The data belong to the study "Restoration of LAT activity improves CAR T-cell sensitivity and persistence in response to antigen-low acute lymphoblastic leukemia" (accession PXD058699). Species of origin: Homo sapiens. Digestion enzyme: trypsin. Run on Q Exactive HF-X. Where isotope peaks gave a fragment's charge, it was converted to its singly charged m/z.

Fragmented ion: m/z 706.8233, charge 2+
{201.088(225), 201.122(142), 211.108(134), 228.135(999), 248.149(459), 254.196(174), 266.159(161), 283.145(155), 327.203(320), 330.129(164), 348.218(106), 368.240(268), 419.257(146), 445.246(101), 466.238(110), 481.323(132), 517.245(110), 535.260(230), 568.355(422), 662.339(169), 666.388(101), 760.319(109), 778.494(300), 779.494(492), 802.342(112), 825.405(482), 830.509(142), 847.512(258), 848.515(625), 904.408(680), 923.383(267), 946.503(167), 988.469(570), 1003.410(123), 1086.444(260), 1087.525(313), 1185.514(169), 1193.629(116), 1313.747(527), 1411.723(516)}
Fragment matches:
760.319 y7
923.383 y8 +Y
1086.444 y9 +Y
1185.514 y10 +V
228.135 b2 +IN
327.203 b3 +V
348.218 y4-H3PO4
419.257 y5-H3PO4
662.339 y7-H3PO4
825.405 y8-H3PO4
988.469 y9-H3PO4
211.108 b2-NH3
201.088 internal-EA
Peptide candidates:
1) INVYYNEAT(+79.97)GGK(+4.03) [0.99]
Formula: C59H86[2H]4N15O23P
Monoisotopic mass: 1411.6323 Da
Error: -0.2 ppm
Matched intensity: 36%
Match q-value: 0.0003
Taxon: Homo sapiens
Measured neutral mass: 1411.632 Da